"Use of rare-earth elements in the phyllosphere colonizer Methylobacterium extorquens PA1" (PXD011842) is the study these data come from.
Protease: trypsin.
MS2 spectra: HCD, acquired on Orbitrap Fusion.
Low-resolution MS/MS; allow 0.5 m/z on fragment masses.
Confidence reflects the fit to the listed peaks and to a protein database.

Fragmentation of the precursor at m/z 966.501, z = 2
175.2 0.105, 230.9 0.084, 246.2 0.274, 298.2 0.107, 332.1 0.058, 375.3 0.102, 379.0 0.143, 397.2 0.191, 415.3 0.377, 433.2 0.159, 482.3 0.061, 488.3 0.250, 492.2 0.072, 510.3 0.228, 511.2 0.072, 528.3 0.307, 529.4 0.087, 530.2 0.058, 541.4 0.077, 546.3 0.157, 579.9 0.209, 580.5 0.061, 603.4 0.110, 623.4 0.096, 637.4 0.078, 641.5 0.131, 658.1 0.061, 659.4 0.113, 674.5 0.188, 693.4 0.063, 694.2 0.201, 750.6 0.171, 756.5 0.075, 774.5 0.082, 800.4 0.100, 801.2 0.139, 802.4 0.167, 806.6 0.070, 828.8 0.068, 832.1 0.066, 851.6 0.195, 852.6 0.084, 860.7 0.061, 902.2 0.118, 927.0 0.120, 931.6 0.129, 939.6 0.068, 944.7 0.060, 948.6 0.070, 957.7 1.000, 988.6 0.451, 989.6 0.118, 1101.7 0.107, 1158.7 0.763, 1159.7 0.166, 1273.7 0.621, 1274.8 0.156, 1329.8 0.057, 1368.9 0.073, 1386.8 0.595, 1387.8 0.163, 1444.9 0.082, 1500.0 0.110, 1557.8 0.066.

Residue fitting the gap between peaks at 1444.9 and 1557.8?
It works out to 112.9, which fits leucine or isoleucine (L/I) (residue mass 113.1).

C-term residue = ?
R = arginine.

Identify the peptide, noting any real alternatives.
{"ETTTIIDGLGEKADIEAR": 0.99}

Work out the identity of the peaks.
175.2 [y1+], 246.2 [y2+], 375.3 [y3+], 488.3 [y4+], 603.4 [y5+], 674.5 [y6+], 802.4 [y7+], 931.6 [y8+], 988.6 [y9+], 1101.7 [y10+], 1158.7 [y11+], 579.9 [y11++], 1273.7 [y12+], 637.4 [y12++], 1386.8 [y13+], 694.2 [y13++], 1500.0 [y14+], 750.6 [y14++], 801.2 [y15++], 851.6 [y16++], 902.2 [y17++], 332.1 [b3+], 433.2 [b4+], 546.3 [b5+], 659.4 [b6+], 774.5 [b7+], 944.7 [b9+], 1329.8 [b13+], 1444.9 [b14+], 1557.8 [b15+], 1368.9 [y13-H2O+], 415.3 [b4-H2O+], 528.3 [b5-H2O+], 641.5 [b6-H2O+], 756.5 [b7-H2O+], 957.7 [p-H2O++], 529.4 [b5-H2O+ isotope], 989.6 [y9+ isotope], 1159.7 [y11+ isotope], 1274.8 [y12+ isotope], 1387.8 [y13+ isotope]

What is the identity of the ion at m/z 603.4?
m/z 603.4 is y5+: the last 5 residues (DIEAR), charge 1+.

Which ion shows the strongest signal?
At m/z 957.7: p-H2O++, corresponding to the whole peptide after loss of water.

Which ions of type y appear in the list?
y1, y2, y3, y4, y5, y6, y7, y8, y9, y10, y11, y12, y13, y14, y15, y16 and y17.